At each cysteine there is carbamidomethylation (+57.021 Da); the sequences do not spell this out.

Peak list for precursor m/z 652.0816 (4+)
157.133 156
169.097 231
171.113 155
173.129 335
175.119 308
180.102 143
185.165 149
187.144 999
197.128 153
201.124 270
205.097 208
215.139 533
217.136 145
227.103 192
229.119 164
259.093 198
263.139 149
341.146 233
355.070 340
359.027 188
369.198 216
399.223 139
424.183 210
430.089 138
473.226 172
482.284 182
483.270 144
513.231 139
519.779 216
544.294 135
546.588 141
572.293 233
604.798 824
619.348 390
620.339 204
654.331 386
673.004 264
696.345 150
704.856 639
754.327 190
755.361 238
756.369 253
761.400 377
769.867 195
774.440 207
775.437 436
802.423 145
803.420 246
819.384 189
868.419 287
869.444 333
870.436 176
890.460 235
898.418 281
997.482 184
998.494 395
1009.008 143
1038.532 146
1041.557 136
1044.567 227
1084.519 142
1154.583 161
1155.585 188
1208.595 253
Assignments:
175.119 → y1
369.198 → y3
482.284 → y4
619.348 → y5
775.437 → y7
890.460 → y8
1208.595 → y11
604.798 → y11²⁺
654.331 → y12²⁺
704.856 → y13²⁺
761.400 → y14²⁺
215.139 → b2
473.226 → b4
572.293 → b5
1084.519 → b10
696.345 → y13-NH3²⁺
1009.008 → y19-NH3²⁺
197.128 → b2-H2O
187.144 → a2
171.113 → int(LG)
173.129 → int(TV-CO)
201.124 → int(TV)
227.103 → int(PE)
229.119 → int(EV)
259.093 → int(EE)
341.146 → int(PEN)
513.231 → int(PENTA)
Best match: TLEEVPENTAITVGNFDGVHLGHR (confidence 99%)
PTMs: none; Molecular formula: C113H177N33O38; Calculated monoisotopic mass: 2604.2932 Da; Precursor mass error: +1.6 ppm; Bonds covered: 13 of 23; Source protein: Riboflavin biosynthesis protein (ribF, O66535); Position in protein: 20-43; Residues whose order the peaks leave open: T1-L2, P6-A10, G14-F16, G18-V19, G22-H23

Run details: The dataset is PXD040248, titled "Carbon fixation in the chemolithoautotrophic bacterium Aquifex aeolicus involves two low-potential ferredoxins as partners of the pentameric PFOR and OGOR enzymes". The sample was sourced from Aquifex aeolicus. Sample details: strain: VF5; material: cells; medium: SME mineral medium with thiosulfate under H2/CO2; time: late exponential phase; extract: total protein extract (5% SDS), S-Trap digestion. enzyme=trypsin. Acquisition details: instrument Q Exactive, fragmentation HCD.